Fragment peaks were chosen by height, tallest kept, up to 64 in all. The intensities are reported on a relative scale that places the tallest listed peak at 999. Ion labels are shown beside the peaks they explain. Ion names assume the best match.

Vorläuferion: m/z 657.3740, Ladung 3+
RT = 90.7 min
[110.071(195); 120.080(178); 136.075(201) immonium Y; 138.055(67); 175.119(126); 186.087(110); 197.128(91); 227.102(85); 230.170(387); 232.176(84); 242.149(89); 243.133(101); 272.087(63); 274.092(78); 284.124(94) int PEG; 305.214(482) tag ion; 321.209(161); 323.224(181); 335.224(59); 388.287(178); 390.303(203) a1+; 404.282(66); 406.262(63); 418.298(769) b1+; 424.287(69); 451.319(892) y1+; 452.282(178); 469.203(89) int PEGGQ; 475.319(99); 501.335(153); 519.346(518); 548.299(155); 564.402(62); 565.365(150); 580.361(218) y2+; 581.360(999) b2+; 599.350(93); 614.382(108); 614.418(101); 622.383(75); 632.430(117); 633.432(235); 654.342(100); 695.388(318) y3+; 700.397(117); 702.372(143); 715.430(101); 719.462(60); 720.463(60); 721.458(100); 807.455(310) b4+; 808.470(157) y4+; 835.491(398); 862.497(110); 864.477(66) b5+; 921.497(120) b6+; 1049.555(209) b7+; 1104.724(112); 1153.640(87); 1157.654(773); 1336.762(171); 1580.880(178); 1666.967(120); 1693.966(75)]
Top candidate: (tmtpro)-LYPEGGQLLDEK(tmtpro)
Estimated confidence: almost certain
Chemical formula: C77[13C]14H146N16[15N]4O27
Monoisotopic mass: 1969.1017 Da
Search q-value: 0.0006
Taxon: Mus musculus
Order not fixed by the main ion series: P3-E4

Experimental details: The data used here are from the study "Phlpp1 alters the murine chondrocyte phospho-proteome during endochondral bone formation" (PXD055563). The analysed material came from Mus musculus. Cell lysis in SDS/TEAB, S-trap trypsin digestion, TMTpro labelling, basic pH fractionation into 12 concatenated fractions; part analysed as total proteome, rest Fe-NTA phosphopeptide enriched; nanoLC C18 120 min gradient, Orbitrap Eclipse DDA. The sample: material: chondrocytes; extract: total protein (unenriched); fraction: 02. Proteins were proteolysed with trypsin.